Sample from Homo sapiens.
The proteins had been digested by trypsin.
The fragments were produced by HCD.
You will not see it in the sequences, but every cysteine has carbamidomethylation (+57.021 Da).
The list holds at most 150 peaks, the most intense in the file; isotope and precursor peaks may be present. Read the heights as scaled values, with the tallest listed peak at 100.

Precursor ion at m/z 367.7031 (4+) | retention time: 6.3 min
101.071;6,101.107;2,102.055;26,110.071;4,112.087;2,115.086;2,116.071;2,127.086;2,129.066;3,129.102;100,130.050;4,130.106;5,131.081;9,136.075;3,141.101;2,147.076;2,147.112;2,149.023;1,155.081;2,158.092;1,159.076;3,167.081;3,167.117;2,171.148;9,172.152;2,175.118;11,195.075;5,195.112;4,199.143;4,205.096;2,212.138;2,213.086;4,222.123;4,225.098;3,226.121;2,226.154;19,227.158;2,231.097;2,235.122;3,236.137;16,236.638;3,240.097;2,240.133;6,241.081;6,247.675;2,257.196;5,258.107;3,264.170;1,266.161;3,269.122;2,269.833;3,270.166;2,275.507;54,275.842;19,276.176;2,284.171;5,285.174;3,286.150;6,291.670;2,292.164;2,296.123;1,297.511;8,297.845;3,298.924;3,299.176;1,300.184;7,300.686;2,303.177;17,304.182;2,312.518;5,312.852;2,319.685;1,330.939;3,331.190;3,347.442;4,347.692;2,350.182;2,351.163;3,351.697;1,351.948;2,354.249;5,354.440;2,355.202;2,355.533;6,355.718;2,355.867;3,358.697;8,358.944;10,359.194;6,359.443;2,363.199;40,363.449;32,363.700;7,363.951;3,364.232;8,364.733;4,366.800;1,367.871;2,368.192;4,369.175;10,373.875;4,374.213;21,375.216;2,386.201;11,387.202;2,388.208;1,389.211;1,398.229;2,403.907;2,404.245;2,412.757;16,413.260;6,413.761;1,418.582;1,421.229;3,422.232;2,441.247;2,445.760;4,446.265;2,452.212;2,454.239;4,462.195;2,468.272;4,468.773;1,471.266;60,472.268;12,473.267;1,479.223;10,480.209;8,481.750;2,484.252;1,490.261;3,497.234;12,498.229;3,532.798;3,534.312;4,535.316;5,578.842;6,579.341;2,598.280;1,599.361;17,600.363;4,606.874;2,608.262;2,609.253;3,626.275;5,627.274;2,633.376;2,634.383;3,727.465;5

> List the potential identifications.
EEKQEPKKPAQR - 0.99

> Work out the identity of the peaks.
  101.071 Imm-Q
  101.107 Imm-K
  102.055 a1
  112.087 Imm-R-17
  158.092 y1-17
  175.118 y1
  226.154 int. PK
  227.158 int. PK iso1
  231.097 a2
  236.137 y4^2
  236.638 y4^2 iso1
  240.097 int. QE-18
  241.081 b2-18
  257.196 int. KK
  258.107 int. QE
  275.507 y7^3
  275.842 y7^3 iso1
  276.176 y7^3 iso2
  286.150 y2-17
  291.670 y5-17^2
  300.184 y5^2
  300.686 y5^2 iso1
  303.177 y2
  304.182 y2 iso1
  354.249 int. PKK
  355.718 y6-17^2
  363.199 prec-18^4
  363.449 prec-17^4
  363.700 prec-17^4 iso1
  363.951 prec-17^4 iso2
  364.232 y6^2
  364.733 y6^2 iso1
  368.192 int. EKQ-18
  374.213 y3
  375.216 y3 iso1
  386.201 int. EKQ
  387.202 int. EKQ iso1
  403.907 y10^3
  404.245 y10^3 iso1
  412.757 y7^2
  413.260 y7^2 iso1
  413.761 y7^2 iso2
  454.239 y4-17
  468.272 y8-18^2
  468.773 y8-18^2 iso1
  471.266 y4
  472.268 y4 iso1
  473.267 y4 iso2
  490.261 b8-18^2
  497.234 b4-18
  532.798 y9-17^2
  599.361 y5
  600.363 y5 iso1
  626.275 b5-18
  627.274 b5-18 iso1